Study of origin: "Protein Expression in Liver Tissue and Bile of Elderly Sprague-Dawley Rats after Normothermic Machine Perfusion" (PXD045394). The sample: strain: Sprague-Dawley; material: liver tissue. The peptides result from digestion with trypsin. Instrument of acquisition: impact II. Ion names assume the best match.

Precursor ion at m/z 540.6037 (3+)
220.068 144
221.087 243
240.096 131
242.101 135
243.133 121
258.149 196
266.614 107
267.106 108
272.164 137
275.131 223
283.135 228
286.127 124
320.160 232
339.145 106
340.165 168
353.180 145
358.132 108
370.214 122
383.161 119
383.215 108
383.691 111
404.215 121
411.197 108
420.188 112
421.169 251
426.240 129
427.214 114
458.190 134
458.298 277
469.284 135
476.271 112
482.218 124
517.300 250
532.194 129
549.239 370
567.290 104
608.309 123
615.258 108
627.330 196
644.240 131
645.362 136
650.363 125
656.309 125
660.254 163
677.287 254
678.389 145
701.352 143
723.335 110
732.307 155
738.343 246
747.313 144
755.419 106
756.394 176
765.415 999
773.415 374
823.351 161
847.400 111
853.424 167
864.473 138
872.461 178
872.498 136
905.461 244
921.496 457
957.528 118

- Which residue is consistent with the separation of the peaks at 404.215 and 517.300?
  Between the peaks lies a gap of 113.085, matching leucine or isoleucine (L/I), for which the residue mass is 113.084.

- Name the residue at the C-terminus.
  Lysine (K)

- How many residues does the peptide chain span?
  13 residues.

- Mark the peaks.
  b2-H2O	240.096
y2-NH3	258.149
y3	404.215
internal YQQ	420.188
b3	421.169
y4	517.300
b4-NH3	532.194
b4	549.239
y5	645.362
b5-NH3	660.254
b5	677.287
y6-H2O	755.419
y6-NH3	756.394
y6	773.415
b7	847.400
y7	872.498

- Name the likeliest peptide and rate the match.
  QEYQQAVQQLEQK
Est. probability: 0.99

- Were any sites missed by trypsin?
  None were missed.

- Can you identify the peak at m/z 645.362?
  The ion y5 accounts for m/z 645.362: the last 5 residues (QLEQK), charge 1+.

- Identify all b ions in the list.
  b3, b4, b5 and b7.

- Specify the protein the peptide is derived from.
  Nucleobindin-2 (Nucb2, Q9JI85), residues 387 to 399.